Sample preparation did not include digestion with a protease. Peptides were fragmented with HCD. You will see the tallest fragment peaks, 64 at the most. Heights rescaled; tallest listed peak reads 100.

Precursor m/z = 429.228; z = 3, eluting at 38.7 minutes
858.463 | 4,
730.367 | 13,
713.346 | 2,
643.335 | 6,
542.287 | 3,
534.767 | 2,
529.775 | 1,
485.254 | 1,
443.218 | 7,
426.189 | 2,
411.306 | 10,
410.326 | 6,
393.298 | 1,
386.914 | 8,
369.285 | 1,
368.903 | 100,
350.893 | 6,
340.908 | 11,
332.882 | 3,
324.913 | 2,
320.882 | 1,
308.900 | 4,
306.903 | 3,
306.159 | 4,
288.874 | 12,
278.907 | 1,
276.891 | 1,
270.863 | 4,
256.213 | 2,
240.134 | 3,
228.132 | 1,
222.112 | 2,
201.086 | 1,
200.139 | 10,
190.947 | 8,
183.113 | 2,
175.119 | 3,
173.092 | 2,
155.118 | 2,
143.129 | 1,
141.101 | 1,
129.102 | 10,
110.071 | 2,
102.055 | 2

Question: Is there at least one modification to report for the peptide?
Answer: None to report.

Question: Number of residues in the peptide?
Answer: 11 residues long.

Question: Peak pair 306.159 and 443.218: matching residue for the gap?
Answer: The two peaks differ by 137.059; this matches histidine (H), residue mass 137.059.

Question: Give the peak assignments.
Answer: {"730.367": "y_6", "200.139": "a_2", "443.218": "y_3", "643.335": "b_6", "858.463": "y_7", "306.159": "y_2", "542.287": "y_4", "175.119": "y_1", "110.071": "imm. H", "102.055": "imm. E", "713.346": "y_6-NH3", "426.189": "y_3-NH3", "222.112": "y_3^2+", "485.254": "y_8-H2O^2+", "529.775": "y_9^2+", "228.132": "b_2"}

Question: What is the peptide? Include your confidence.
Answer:
- NLAEKSTVHMR, 99%

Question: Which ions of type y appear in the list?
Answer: y1, y2, y3, y4, y6, y7 and y9.

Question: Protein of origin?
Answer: Vacuolar fusion protein CCZ1 homolog (CCZ1, P86791), residues 385 to 395.

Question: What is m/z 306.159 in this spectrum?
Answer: The ion y_2 gives the peak at m/z 306.159; it corresponds to the last 2 residues (MR), charge 1+.